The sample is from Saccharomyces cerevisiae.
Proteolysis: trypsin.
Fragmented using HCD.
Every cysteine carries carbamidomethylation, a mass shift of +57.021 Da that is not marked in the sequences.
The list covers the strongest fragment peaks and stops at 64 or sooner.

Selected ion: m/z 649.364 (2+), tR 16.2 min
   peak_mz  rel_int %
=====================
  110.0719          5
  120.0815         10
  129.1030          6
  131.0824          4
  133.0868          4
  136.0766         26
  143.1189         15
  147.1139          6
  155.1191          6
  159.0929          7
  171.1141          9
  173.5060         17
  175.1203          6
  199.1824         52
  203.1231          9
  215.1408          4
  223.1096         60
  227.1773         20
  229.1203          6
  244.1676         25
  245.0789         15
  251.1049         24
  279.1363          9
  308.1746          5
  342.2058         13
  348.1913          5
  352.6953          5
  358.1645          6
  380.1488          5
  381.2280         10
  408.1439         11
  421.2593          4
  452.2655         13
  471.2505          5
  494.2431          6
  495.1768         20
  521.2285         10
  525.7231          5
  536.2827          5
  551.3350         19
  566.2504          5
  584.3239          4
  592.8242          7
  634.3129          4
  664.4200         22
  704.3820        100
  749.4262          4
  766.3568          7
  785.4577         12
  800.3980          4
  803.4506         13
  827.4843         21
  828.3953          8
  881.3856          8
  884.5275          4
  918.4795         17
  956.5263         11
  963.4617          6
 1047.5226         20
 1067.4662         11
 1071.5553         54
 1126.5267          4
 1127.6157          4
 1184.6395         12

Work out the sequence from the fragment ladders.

Precursor record: m/z 649.364 | charge 2+ | neutral mass 1296.713 Da.

Here is the y series, read from the C-terminus and starting from water plus a proton (19.018):
y1 147.1139: +128.0961 = K
y2 244.1676: +97.0537 = P
y3 381.2280: +137.0604 = H
y4 452.2655: +71.0375 = A
y5 551.3350: +99.0695 = V
y6 664.4200: +113.0850 = L/I
y7 827.4843: +163.0643 = Y
y8 956.5263: +129.0420 = E
y9 1071.5553: +115.0290 = D
y10 1184.6395: +113.0842 = L/I
Delta mass, final y ion to intact peptide (MH+): 113.08 = L/I

b series, N-terminal residue first, counted from a proton (1.007):
b2 227.1773: +226.1700 = a mass that would fit L/I + L/I
b3 342.2058: +115.0285 = D
b4 471.2505: +129.0447 = E
b5 634.3129: +163.0624 = Y

Calculated mass 1296.708 Da; matched peptide ILDEYLVAHPK. The masses do not tell L from I, so that choice is not read from the ladders.

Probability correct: 0.99
Peak annotations: 110.07 imm. H, 129.10 y1-H2O, 136.08 imm. Y, 147.11 y1, 199.18 a2, 227.18 b2, 244.17 y2, 308.17 int VAH, 342.21 b3, 358.16 int LDE, 381.23 y3, 408.14 int DEY, 421.26 int LVAH, 452.27 y4, 471.25 b4, 521.23 int LDEY, 536.28 y9 2+, 551.34 y5, 592.82 y10 2+, 634.31 b5, 664.42 y6, 827.48 y7, 956.53 y8, 1071.56 y9, 1184.64 y10